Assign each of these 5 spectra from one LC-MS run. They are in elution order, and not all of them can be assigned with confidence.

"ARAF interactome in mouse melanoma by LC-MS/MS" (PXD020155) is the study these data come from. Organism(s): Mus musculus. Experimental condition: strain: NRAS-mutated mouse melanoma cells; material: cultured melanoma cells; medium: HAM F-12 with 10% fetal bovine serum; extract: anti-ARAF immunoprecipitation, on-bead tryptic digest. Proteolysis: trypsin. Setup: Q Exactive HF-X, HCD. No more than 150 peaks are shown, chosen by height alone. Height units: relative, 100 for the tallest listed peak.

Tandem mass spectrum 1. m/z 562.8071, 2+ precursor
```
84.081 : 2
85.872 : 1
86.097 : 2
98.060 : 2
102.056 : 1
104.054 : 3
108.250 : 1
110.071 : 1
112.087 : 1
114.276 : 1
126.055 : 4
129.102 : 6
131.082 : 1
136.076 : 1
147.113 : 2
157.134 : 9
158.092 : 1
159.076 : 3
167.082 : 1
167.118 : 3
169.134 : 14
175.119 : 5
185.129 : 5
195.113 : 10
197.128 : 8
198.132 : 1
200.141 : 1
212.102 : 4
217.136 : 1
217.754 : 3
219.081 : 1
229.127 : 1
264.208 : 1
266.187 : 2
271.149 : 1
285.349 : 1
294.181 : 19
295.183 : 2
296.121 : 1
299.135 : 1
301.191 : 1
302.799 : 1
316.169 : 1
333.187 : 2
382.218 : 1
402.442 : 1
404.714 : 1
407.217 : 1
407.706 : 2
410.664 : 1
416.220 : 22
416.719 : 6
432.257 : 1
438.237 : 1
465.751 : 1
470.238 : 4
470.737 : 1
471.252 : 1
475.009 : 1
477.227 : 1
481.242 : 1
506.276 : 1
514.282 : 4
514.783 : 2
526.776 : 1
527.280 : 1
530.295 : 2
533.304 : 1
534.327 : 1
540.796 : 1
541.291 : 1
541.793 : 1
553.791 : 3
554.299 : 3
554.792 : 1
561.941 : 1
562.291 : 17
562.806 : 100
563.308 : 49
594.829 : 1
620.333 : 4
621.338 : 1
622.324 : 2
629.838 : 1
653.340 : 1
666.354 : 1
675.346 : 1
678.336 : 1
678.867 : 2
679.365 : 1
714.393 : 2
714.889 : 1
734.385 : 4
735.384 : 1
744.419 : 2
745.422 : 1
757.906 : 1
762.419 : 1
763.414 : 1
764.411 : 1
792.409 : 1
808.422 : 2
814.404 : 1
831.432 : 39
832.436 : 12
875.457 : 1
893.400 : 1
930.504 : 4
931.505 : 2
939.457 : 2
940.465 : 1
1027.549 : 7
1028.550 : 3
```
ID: PPVPNSTVSAR
ID confidence: confident, 99%
Assigned peaks: 175.119 y1+; 333.187 y3+; 432.257 y4+; 533.304 y5+; 620.333 y6+; 734.385 y7+; 831.432 y8+; 416.220 y8++; 930.504 y9+; 465.751 y9++; 1027.549 y10+; 514.282 y10++; 195.113 b2+; 294.181 b3+; 792.409 b8+; 158.092 y1-NH3+; 229.127 y2-NH3+; 814.404 y8-NH3+; 407.217 y8-H2O++; 407.706 y8-NH3++; 675.346 b7-H2O+; 167.118 a2+; 266.187 a3+; 553.791 precursor-H2O++; 554.299 precursor-NH3++; 562.806 precursor++; 131.082 int. SA-CO; 159.076 int. SA; 169.134 int. PV-CO; 197.128 int. PV; 212.102 int. PN; 299.135 int. PNS; 112.087 Imm-R-NH3; 198.132 int. PV isotope; 295.183 b3+ isotope; 416.719 y8++ isotope; 514.783 y10++ isotope; 563.308 precursor++ isotope; 621.338 y6+ isotope; 735.384 y7+ isotope; 832.436 y8+ isotope; 931.505 y9+ isotope; 1028.550 y10+ isotope

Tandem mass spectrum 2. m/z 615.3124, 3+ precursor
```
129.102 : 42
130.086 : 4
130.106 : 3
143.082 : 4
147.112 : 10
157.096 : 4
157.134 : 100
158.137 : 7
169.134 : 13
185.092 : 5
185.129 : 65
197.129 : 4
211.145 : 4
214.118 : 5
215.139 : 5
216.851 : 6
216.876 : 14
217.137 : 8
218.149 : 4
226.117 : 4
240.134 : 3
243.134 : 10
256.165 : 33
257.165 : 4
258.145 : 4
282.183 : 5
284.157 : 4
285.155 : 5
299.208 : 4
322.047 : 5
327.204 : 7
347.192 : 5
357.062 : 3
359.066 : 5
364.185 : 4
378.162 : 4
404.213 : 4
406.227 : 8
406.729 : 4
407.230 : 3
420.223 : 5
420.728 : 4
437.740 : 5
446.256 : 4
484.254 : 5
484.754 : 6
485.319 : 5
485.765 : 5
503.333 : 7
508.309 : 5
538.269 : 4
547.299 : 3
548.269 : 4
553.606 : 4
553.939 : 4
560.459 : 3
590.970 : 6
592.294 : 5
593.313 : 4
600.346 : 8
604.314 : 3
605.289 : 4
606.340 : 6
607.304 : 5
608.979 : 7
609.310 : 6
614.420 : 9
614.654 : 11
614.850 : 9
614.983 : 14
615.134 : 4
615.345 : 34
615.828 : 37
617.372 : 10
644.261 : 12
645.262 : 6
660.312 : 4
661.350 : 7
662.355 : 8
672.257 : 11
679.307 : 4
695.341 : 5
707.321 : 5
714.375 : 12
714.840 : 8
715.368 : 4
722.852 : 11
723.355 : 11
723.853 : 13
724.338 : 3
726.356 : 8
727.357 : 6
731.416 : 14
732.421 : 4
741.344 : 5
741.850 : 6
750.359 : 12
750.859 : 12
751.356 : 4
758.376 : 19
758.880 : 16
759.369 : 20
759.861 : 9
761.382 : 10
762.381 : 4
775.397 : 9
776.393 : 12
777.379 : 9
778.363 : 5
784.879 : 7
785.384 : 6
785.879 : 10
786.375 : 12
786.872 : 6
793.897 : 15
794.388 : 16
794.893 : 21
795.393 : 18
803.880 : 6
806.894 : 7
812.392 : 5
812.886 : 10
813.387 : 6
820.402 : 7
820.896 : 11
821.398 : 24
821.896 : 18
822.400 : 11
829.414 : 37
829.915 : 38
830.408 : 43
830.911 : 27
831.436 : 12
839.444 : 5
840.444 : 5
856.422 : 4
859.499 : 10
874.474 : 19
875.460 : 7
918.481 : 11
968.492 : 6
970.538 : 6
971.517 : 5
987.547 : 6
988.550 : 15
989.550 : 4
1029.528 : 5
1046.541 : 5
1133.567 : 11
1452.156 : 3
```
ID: ALAAAGYDVEKNNSRIK and an aluminium ion in place of three protons (+23.958 Da), position not fixed by the fragments
ID confidence: fairly confident, 90%
Assigned peaks: 147.112 y1+; 503.333 y4+; 617.372 y5+; 731.416 y6+; 859.499 y7+; 988.550 y8+; 695.341 y11++; 723.853 y12++; 759.369 y13++; 794.893 y14++; 830.408 y15++; 553.939 y15+++; 185.129 b2+; 256.165 b3+; 327.204 b4+; 129.102 y1-H2O+; 130.086 y1-NH3+; 485.319 y4-H2O+; 600.346 y5-NH3+; 970.538 y8-H2O+; 971.517 y8-NH3+; 714.840 y12-H2O++; 750.359 y13-H2O++; 785.879 y14-H2O++; 786.375 y14-NH3++; 821.398 y15-H2O++; 605.289 b12-H2O++; 157.134 a2+; 299.208 a4+; 143.082 int. AA; 214.118 int. AAA; 240.134 int. EK-H2O; 258.145 int. EK; 130.106 y1-H2O+ isotope; 158.137 a2+ isotope; 732.421 y6+ isotope; 750.859 y13-H2O++ isotope; 751.356 y13-H2O++ 2nd isotope; 786.872 y14-NH3++ isotope; 795.393 y14++ isotope; 821.896 y15-H2O++ isotope; 822.400 y15-H2O++ 2nd isotope; 830.911 y15++ isotope; 989.550 y8+ isotope

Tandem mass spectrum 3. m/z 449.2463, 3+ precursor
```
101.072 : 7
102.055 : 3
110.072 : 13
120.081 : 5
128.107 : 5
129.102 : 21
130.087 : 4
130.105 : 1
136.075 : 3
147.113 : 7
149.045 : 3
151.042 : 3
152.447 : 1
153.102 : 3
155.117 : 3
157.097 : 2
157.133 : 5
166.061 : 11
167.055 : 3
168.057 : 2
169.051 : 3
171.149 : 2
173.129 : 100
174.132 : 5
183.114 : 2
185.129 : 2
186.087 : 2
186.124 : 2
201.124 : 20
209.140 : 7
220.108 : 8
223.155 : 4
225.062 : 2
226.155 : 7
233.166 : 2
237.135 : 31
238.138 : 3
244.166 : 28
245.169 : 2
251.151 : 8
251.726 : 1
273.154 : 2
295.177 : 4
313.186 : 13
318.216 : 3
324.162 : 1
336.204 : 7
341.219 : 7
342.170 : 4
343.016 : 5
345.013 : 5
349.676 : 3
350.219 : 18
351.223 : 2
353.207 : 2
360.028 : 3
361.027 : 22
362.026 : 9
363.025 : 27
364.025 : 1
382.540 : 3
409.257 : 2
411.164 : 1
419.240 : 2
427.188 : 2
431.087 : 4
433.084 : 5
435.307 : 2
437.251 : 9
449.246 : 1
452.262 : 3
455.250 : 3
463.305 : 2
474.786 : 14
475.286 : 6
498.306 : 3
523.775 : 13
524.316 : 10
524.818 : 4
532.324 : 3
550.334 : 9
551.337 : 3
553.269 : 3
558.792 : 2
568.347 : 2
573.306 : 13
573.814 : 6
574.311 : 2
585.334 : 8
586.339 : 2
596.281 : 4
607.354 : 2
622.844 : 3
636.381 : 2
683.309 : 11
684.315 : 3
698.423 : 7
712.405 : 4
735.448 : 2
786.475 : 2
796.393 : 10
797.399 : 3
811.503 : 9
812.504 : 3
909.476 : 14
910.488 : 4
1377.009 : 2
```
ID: TVVHLLSGKS(ph)PK
ID confidence: confident, 99%
Assigned peaks: 147.113 y1+; 244.166 y2+; 411.164 y3+; 596.281 y5+; 683.309 y6+; 796.393 y7+; 909.476 y8+; 455.250 y8++; 523.775 y9++; 573.306 y10++; 382.540 y10+++; 622.844 y11++; 201.124 b2+; 437.251 b4+; 550.334 b5+; 129.102 y1-H2O+; 130.087 y1-NH3+; 226.155 y2-H2O+; 313.186 y3-H3PO4+; 157.097 y3-H3PO4++; 498.306 y5-H3PO4+; 585.334 y6-H3PO4+; 698.423 y7-H3PO4+; 811.503 y8-H3PO4+; 474.786 y9-H3PO4++; 524.316 y10-H3PO4++; 183.114 b2-H2O+; 419.240 b4-H2O+; 532.324 b5-H2O+; 173.129 a2+; 409.257 a4+; 449.246 precursor+++; 186.124 int. GK; 209.140 int. VH-CO; 223.155 int. HL-CO; 237.135 int. VH; 251.151 int. HL; 273.154 int. SGK; 336.204 int. VVH; 350.219 int. VHL; 463.305 int. VHLL; 110.072 Imm-H; 130.105 y1-H2O+ isotope; 174.132 a2+ isotope; 238.138 int. VH isotope; 245.169 y2+ isotope; 351.223 int. VHL isotope; 475.286 y9-H3PO4++ isotope; 524.818 y10-H3PO4++ isotope; 551.337 b5+ isotope; 586.339 y6-H3PO4+ isotope; 684.315 y6+ isotope; 797.399 y7+ isotope; 812.504 y8-H3PO4+ isotope

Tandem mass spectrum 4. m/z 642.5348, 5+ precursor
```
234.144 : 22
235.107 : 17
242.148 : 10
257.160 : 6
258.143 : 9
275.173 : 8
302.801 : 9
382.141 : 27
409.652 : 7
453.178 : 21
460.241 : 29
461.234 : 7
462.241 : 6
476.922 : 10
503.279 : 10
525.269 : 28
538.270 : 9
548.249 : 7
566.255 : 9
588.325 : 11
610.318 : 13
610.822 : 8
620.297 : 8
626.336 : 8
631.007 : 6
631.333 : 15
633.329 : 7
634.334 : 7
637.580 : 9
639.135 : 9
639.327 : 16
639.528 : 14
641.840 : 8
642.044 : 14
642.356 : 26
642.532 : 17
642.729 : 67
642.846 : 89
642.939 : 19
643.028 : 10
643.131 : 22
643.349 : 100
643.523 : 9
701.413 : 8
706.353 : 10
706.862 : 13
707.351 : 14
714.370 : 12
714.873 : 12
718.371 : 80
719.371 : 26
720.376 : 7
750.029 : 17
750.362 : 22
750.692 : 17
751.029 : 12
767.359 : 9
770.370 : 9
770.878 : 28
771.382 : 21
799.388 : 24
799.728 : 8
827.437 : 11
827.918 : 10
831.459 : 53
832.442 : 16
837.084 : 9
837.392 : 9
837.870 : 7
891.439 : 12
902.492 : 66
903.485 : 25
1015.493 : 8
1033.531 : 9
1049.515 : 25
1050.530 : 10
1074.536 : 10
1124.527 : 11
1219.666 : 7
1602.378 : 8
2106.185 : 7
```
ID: KDRKP(ox)LQEDDVAEIQHAEEFLIKPESK
ID confidence: doubtful, 30%
Assigned peaks: 234.144 y2+; 460.241 y4+; 588.325 y5+; 701.413 y6+; 1219.666 y10+; 610.318 y10++; 714.370 y12++; 706.353 b12++; 770.878 b13++; 827.437 b14++; 891.439 b15++; 1124.527 b19++; 750.029 b19+++; 1033.531 y18-NH3++; 639.135 precursor-NH3^5; 642.532 precursor^5; 503.279 int. EFLI; 610.822 y10++ isotope; 714.873 y12++ isotope; 750.362 b19+++ isotope; 750.692 b19+++ 2nd isotope; 751.029 b19+++ 3rd isotope; 771.382 b13++ isotope

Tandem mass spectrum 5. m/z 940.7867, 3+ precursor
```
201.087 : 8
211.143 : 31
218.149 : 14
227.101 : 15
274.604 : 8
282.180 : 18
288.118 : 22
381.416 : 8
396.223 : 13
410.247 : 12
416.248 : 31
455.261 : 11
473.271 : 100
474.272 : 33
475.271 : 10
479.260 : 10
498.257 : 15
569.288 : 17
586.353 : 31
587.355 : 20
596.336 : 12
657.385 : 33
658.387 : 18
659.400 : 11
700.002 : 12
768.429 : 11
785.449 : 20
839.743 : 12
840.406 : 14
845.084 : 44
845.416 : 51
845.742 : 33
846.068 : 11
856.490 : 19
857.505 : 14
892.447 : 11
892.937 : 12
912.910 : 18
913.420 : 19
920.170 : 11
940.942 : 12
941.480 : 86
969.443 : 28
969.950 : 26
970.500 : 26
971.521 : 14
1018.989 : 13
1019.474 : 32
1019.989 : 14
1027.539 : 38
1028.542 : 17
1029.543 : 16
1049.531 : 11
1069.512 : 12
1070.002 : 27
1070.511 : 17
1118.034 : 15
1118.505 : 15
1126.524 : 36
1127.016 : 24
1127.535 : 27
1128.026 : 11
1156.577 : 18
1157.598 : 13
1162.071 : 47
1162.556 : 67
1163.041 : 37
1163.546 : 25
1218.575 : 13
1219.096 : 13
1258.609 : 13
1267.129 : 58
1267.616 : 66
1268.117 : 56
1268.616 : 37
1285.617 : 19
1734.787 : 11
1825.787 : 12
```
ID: SAEPLANTVLASETEEEGNAQALGPTAK with a sodium ion in place of a proton (+21.982 Da) (unlocalised)
ID confidence: fairly confident, 90%
Assigned peaks: 218.149 y2+; 416.248 y4+; 473.271 y5+; 586.353 y6+; 657.385 y7+; 785.449 y8+; 856.490 y9+; 1027.539 y11+; 1156.577 y12+; 1285.617 y13+; 912.910 y18++; 969.443 y19++; 1018.989 y20++; 1069.512 y21++; 1126.524 y22++; 1162.071 y23++; 1218.575 y24++; 1267.129 y25++; 845.084 y25+++; 288.118 b3+; 498.257 b5+; 569.288 b6+; 455.261 y5-H2O+; 768.429 y8-NH3+; 1118.034 y22-NH3++; 1258.609 y25-NH3++; 201.087 int. AE; 211.143 int. PL; 227.101 int. EP; 282.180 int. PLA; 396.223 int. PLAN; 596.336 int. PLANTV; 474.272 y5+ isotope; 587.355 y6+ isotope; 658.387 y7+ isotope; 845.416 y25+++ isotope; 913.420 y18++ isotope; 969.950 y19++ isotope; 1028.542 y11+ isotope; 1029.543 y11+ 2nd isotope; 1127.016 y22++ isotope